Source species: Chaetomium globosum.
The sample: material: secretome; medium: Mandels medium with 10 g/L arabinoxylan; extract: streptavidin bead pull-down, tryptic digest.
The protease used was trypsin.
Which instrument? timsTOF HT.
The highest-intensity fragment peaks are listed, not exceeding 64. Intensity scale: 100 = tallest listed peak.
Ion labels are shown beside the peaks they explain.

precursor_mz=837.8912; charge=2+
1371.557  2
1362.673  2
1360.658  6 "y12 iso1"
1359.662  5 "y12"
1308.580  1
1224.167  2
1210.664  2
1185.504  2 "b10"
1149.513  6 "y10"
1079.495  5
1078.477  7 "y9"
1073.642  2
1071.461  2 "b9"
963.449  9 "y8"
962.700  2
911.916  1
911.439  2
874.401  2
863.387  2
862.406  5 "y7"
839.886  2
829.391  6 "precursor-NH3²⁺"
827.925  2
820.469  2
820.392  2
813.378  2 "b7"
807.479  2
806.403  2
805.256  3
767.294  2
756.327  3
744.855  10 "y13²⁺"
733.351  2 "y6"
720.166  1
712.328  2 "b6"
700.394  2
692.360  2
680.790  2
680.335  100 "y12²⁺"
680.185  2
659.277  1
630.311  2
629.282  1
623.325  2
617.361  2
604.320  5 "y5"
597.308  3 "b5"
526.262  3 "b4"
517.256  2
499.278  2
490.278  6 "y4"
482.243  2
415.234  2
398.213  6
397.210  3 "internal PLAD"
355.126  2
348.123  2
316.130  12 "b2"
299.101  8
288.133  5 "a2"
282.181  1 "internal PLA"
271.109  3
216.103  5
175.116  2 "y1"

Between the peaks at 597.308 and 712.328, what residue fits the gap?
Observed difference: 115.020. Matching residue: aspartate (D). Residue mass: 115.027.

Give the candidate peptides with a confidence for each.
WEPLADTEENPFAR
Posterior probability: 99%